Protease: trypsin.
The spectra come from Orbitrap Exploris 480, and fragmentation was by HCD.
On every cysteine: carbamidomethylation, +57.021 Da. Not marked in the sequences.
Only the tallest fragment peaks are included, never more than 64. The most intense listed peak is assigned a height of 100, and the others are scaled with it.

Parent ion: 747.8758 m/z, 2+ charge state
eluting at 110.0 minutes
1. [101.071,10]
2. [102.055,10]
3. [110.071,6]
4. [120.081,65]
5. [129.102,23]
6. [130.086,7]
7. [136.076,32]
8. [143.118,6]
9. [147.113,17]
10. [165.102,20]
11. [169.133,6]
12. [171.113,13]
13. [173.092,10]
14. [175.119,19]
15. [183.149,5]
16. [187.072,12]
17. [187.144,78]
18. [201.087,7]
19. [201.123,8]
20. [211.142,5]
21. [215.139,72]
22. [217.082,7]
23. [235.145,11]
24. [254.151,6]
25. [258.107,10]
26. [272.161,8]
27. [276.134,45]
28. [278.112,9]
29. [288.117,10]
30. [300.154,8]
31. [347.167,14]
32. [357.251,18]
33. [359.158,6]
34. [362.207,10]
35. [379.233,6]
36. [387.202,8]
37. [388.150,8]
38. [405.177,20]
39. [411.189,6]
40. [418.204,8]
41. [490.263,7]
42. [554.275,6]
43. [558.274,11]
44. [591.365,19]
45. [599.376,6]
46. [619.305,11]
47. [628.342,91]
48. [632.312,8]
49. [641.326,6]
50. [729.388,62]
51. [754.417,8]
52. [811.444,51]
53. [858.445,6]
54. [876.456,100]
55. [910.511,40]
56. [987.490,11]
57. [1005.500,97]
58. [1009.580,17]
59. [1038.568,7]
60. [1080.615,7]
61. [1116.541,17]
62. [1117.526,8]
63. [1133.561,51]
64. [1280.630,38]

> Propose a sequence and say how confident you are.
1) TLFQEFTPLAGDR - 90%

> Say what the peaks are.
y1 (175.119) | y3 (347.167) | y4 (418.204) | y6 (628.342) | y7 (729.388) | y8 (876.456) | y9 (1005.500) | y10 (1133.561) | y11 (1280.630) | b2 (215.139) | b3 (362.207) | b4 (490.263) | b5 (619.305) | y8-H2O (858.445) | y9-H2O (987.490) | y10-NH3 (1116.541) | y10-H2O++ (558.274) | a2 (187.144) | int PL-CO (183.149) | int PL (211.142) | int QE (258.107) | int FQ (276.134) | int FQE (405.177) | imm. Q (101.071) | imm. E (102.055) | imm. F (120.081)
Probable co-eluting peptide: LGTAEVESALVSHNLVSEAAVVGYPHPIK/4 at m/z 747.65, with y1 (147.113) | b2 (171.113) | b3 (272.161) | y3 (357.251) | y5 (591.365) | y7 (811.444) | y8 (910.511) | y9 (1009.580) | y10 (1080.615)